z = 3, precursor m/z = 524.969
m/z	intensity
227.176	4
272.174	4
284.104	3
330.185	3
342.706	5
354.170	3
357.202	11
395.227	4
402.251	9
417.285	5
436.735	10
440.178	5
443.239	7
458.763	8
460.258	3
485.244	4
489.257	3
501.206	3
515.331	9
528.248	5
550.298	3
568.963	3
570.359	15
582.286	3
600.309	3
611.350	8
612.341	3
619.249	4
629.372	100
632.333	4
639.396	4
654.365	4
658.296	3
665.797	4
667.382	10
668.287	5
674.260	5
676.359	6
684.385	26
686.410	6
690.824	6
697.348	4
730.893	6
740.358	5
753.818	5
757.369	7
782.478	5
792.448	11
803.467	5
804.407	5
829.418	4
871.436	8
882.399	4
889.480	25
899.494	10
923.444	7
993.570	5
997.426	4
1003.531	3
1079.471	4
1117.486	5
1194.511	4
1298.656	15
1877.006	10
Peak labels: internal LL (227.176); b6++ (342.706); y3 (402.251); y7-NH3++ (436.735); y4 (515.331); b5 (570.359); y5-NH3 (612.341); y5 (629.372); b6-NH3 (667.382); y6 (792.448); y7 (889.480); y8 (1003.531)
Suggested sequence: IKTVQNPYNLLNR - confident
Modifications: none
Molecular formula: C70H117N21O20
Bond coverage: 6 of 12
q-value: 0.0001
Order not fixed by the main ion series: I1-Q5, L11-R13

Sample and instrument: The sample comes from Flavobacterium johnsoniae. Enzyme used for proteolysis: trypsin. Instrument used: timsTOF Pro.